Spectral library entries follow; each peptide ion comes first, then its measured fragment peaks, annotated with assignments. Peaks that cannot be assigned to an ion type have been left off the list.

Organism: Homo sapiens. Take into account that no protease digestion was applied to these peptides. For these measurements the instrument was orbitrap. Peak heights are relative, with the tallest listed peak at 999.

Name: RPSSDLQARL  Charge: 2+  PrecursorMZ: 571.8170
112.087 = 75 Imm-R-17
487.298 = 82 y4
506.270 = 81 b9^2+
526.225 = 60 b5-17
543.252 = 193 b5
600.382 = 138 y5
656.335 = 91 b6
784.394 = 88 b7
827.436 = 62 a8
855.432 = 72 b8
889.472 = 139 y8
986.524 = 248 y9
1142.627 = 999 prec
Certainty: very strong

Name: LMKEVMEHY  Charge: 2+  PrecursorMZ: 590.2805
110.071 = 999 Imm-H
136.076 = 308 Imm-Y
182.081 = 84 y1
217.137 = 546 a2
249.099 = 112 int. EH-18
260.143 = 103 int. MK
267.109 = 185 int. EH
301.130 = 132 y2-18
319.140 = 753 y2
398.149 = 76 int. MEH
430.171 = 113 y3-18
448.182 = 140 y3
459.705 = 77 y7-17^2+
468.218 = 129 y7^2+
497.219 = 67 int. VMEH
502.269 = 99 b4
579.223 = 204 y4
678.291 = 247 y5
789.323 = 183 y6-18
807.335 = 401 y6
935.429 = 392 y7
1066.465 = 70 y8
Certainty: very strong